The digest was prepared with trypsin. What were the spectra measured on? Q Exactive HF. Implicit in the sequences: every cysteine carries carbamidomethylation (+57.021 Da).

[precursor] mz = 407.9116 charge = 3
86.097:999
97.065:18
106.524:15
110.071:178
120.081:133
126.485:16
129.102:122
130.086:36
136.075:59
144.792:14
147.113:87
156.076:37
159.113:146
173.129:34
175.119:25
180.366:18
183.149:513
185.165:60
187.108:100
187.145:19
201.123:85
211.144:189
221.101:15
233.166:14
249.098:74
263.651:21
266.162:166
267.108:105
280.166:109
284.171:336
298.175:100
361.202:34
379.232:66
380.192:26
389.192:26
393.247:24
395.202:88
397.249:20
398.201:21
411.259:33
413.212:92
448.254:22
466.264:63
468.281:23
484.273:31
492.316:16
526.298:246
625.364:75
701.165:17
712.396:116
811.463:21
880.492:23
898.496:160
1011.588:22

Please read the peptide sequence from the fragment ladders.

The precursor ion (m/z 407.9116, charge 3+) has a neutral mass of 1220.713 Da.

Here is the y series, read from the C-terminus and starting from water plus a proton (19.018):
y1 147.113: +128.095 = K
y2 284.171: +137.058 = H
y3 413.212: +129.041 = E
y4 526.298: +113.086 = L/I
y5 625.364: +99.066 = V
y6 712.396: +87.032 = S
y7 811.463: +99.067 = V
y8 898.496: +87.033 = S
y9 1011.588: +113.092 = L/I
Going from the last y ion to the whole peptide (MH+): 210.13 = a gap, perhaps L/I + P

b series | from N-terminus | start H+ (1.007):
b2 211.144: +210.137 = a gap, perhaps L/I + P
b4 411.259: +200.115 = a gap, perhaps L/I + S, or T + V

Partial sequence: {210.137}LSVSVLEHK. Each L may be isoleucine.

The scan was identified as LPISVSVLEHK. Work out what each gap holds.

LP accounts for the 210.137 gap (calc. 210.137).
Whole peptide: calculated 1220.713 Da, measured 1220.713.

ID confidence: confident
Assignments:
- L/I immonium, 86.097
- H immonium, 110.071
- y1-H2O, 129.102
- y1-NH3, 130.086
- y1, 147.113
- internal SV-CO, 159.113
- internal IS-CO, 173.129
- a2, 183.149
- internal SV, 187.108
- internal IS, 201.123
- b2, 211.144
- internal EH-H2O, 249.098
- y4^2, 263.651
- y2-H2O, 266.162
- internal EH, 267.108
- internal PIS-H2O, 280.166
- y2, 284.171
- internal PIS, 298.175
- internal LEH, 380.192
- b4-H2O, 393.247
- y3-H2O, 395.202
- internal PISV, 397.249
- b4, 411.259
- y3, 413.212
- internal PISVS, 484.273
- b5-H2O, 492.316
- y4, 526.298
- y5, 625.364
- y6, 712.396
- y7, 811.463
- y8-H2O, 880.492
- y8, 898.496
- y9, 1011.588